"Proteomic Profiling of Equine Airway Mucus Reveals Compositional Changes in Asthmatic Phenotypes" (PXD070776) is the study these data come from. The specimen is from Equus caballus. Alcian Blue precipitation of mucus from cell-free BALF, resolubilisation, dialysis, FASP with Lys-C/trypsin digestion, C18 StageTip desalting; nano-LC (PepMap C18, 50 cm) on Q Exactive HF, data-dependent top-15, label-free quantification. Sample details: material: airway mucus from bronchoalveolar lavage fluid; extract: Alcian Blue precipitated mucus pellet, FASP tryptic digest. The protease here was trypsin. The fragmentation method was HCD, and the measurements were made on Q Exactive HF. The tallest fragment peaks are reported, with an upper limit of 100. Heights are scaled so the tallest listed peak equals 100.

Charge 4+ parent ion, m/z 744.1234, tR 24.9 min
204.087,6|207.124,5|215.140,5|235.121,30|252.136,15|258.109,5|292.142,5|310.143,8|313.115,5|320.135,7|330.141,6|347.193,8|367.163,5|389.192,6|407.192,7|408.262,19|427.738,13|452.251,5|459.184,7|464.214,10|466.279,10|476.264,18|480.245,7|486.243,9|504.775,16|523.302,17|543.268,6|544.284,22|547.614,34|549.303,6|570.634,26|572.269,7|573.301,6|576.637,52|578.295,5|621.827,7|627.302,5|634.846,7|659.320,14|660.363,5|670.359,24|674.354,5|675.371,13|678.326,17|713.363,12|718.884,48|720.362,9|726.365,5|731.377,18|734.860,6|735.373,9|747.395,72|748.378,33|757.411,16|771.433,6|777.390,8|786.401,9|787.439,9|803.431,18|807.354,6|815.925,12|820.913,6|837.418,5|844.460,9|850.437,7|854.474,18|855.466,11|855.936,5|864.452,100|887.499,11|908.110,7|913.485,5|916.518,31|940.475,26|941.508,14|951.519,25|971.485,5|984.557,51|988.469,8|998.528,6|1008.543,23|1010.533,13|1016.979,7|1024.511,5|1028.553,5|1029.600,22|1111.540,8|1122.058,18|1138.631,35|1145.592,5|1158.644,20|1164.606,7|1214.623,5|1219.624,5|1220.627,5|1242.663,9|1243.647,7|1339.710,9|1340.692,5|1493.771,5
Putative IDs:
1. GPPPDGPLPLGPC(triox)PHGPPPHGPPPHGPPPR - high
Modifications: trioxidation on C13; Molecular formula: C135H197N39O36S; Precursor error: +4.7 ppm; Explained intensity: 59%; Bond coverage: 20 of 29; Source protein: Histidine-rich glycoprotein (hrg, A0A915VF08); Protein positions: 324-353; Taxon: Equus caballus; Precursor neutral mass: 2972.464 Da
Peak labels: int(PH-CO) = 207.124, int(PH) = 235.121, b3 = 252.136, int(PHG) = 292.142, int(PPD) = 310.143, int(PPDG) = 367.163, int(PHGP) = 389.192, int(PPPD) = 407.192, y8++ = 427.738, b5 = 464.214, y4 = 466.279, y9++ = 476.264, int(PDGPL) = 480.245, y10++ = 504.775, y5 = 523.302, y16+++ = 544.284, y11++ = 573.301, y17+++ = 576.637, y12++ = 621.827, y19+++ = 659.320, y6 = 660.363, y13++ = 670.359, y20+++ = 678.326, b8-H2O = 713.363, y14++ = 718.884, b8 = 731.377, y15++ = 747.395, y22+++ = 748.378, y7 = 757.411, y16++ = 815.925, y25+++ = 837.418, y8 = 854.474, y17-NH3++ = 855.936, y17++ = 864.452, y27+++ = 908.110, y28+++ = 940.475, b10 = 941.508, y9 = 951.519, y19++ = 988.469, b11 = 998.528, y10 = 1008.543, y20++ = 1016.979, y22++ = 1122.058, y11 = 1145.592, y12 = 1242.663, y13 = 1339.710, y15 = 1493.771